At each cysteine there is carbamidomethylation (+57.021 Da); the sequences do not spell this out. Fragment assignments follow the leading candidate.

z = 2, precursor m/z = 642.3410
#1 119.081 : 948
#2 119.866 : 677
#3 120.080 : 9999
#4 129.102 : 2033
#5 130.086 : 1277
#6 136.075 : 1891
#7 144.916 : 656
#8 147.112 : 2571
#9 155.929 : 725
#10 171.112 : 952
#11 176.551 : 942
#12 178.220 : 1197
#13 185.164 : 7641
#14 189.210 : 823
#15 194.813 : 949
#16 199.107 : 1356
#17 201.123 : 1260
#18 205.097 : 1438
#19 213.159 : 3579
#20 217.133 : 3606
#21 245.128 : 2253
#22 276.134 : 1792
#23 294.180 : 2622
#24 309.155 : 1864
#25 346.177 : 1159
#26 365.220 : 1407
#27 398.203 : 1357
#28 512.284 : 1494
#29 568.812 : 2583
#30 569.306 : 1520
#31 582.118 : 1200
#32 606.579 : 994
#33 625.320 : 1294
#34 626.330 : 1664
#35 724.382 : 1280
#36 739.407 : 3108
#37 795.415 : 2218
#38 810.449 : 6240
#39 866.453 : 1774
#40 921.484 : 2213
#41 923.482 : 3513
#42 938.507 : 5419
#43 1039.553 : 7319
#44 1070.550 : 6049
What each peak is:
* 147.112 = y1 +K
* 294.180 = y2 +F
* 365.220 = y3 +A
* 512.284 = y4 +F
* 626.330 = y5 +N
* 739.407 = y6 +L
* 810.449 = y7 +A
* 938.507 = y8 +Q
* 1039.553 = y9 +T
* 568.812 = y10++ +P
* 245.128 = b2 +FP
* 346.177 = b3 +T
* 129.102 = y1-H2O
* 130.086 = y1-NH3
* 921.484 = y8-NH3
* 217.133 = a2
* 171.112 = internal PT-CO
* 199.107 = internal PT
* 398.203 = internal PTQA
* 120.080 = imm(F)
Plausible peptides: {"FPTQALNFAFK": "near certain, 99%"}
Modifications: none
Monoisotopic mass: 1282.6710 Da
Explained intensity: 57%
Backbone bonds with an ion: 10 of 10
Precursor neutral mass: 1282.667 Da
Specificity: one end was not made by the enzyme

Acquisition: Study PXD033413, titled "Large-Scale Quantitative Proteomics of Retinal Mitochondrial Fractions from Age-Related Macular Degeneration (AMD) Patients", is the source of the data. The sample under study is from Homo sapiens. Label-free quantitative proteomics of organelle (mitochondria)-enriched fractions of retinal pigment epithelium from human donor eyes, comparing donors without AMD (Minnesota Grading System stage 1) with donors with early AMD (stage 2). The aim is to find dysregulation of the RPE mitochondrial proteome during the transition from healthy aging to early AMD. Conditions of this sample: material: retinal pigment epithelium, organelle-enriched fraction; clinical group: early AMD (Minnesota Grading System stage 2). Peptides were produced with trypsin as the protease. Measurements were performed with Orbitrap Fusion Lumos as the instrument.